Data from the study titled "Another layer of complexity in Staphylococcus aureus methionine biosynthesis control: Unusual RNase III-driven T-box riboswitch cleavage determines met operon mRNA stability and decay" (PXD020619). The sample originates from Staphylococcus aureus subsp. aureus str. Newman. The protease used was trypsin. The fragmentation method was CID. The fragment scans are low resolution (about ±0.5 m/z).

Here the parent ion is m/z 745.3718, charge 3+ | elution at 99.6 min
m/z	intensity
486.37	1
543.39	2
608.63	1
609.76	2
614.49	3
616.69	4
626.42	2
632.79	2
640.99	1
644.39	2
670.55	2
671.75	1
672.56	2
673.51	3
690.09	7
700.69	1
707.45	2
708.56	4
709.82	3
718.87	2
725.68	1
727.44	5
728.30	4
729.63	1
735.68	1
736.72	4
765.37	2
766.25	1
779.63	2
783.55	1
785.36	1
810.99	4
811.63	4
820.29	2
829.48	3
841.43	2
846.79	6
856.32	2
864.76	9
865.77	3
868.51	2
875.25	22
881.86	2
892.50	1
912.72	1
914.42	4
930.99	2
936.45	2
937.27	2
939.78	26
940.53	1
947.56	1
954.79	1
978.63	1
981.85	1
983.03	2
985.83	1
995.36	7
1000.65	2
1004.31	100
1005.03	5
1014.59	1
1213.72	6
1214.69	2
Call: [Carbamidomethyl]-GIEEGAELFYGGPGKPEGLEK
ID confidence: less likely
Precursor neutral mass: 2233.094 Da
Ions assigned:
b5: 543.39
y13++: 690.09
y15++: 810.99
y17++: 875.25
y9-H2O: 936.45
y9-H2O 13C: 937.27
y18++: 939.78
y19++: 1004.31